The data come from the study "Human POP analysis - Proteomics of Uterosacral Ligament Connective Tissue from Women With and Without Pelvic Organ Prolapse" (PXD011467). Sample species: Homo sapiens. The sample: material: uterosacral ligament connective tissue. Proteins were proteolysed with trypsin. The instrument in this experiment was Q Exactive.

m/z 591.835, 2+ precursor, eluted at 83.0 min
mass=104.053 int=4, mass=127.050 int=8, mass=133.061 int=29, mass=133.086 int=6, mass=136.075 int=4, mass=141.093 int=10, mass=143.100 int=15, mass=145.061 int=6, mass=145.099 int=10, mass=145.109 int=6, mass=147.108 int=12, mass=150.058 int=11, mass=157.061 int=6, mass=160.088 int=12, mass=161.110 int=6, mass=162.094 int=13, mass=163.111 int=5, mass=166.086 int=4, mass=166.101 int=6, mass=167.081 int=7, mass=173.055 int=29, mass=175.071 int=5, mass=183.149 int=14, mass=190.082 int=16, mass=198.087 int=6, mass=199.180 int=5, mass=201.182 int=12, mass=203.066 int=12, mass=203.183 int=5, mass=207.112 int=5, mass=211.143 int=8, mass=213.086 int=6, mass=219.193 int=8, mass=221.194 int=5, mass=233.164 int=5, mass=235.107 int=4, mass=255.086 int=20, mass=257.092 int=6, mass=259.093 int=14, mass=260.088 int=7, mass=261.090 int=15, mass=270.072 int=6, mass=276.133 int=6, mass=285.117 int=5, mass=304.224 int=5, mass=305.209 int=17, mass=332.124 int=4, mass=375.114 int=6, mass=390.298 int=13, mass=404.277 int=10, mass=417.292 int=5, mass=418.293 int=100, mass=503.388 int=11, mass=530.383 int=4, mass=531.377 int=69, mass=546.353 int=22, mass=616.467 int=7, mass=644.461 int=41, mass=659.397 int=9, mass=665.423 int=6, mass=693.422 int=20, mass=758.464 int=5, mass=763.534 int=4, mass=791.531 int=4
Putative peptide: (+304.21)-LLLFSDGN [almost certain]
Chemical formula: C47[13C]7H87N12[15N]O16 | Monoisotopic mass: 1181.6599 Da | Explained intensity: 49% | Cleavages seen: 6 of 7 | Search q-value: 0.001 | From protein: Collagen alpha-1(VI) chain (COL6A1, P12109) | Organism: Homo sapiens | Specificity: one end was not made by the enzyme | Order not fixed by the main ion series: S5-D6
Peak identities:
418.293: b1
531.377: b2
644.461: b3
133.061: y1
173.055: y2-NH3
305.209: whole tag
190.082: y2
390.298: a1
203.066: int(SD)
503.388: a2
260.088: int(SDG)
616.467: a3
375.114: y4-NH3
207.112: int(FS-CO)
175.071: int(SD-CO)
235.107: int(FS)
763.534: a4
791.531: b4